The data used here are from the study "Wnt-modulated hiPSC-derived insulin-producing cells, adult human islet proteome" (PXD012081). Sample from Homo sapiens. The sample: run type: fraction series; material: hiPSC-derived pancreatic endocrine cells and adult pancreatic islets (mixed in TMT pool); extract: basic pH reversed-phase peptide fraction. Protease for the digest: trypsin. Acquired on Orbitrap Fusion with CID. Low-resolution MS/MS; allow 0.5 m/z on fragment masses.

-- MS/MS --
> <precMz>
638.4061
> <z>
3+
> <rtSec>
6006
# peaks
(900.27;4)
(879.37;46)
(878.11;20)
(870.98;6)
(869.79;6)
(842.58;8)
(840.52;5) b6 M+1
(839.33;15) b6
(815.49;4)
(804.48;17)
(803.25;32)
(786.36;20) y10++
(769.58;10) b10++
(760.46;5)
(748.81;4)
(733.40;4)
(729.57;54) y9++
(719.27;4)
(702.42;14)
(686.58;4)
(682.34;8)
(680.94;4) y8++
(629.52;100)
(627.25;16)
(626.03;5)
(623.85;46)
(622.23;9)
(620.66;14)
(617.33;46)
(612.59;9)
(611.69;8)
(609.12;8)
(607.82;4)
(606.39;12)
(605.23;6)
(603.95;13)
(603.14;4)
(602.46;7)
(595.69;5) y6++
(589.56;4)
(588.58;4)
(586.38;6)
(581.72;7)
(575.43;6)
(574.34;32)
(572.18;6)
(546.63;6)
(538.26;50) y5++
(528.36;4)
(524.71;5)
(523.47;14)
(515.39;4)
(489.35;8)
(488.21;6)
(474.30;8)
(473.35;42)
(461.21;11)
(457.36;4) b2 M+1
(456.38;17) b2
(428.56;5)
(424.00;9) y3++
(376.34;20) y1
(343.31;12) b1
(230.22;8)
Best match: [+229.1629]-LLPGNDVEIK[+229.1629]K[+229.1629] 99%
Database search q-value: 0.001
Protein's organism: Homo sapiens
Order not shown by the fragments: G4-N5, V7-E8, I9-K10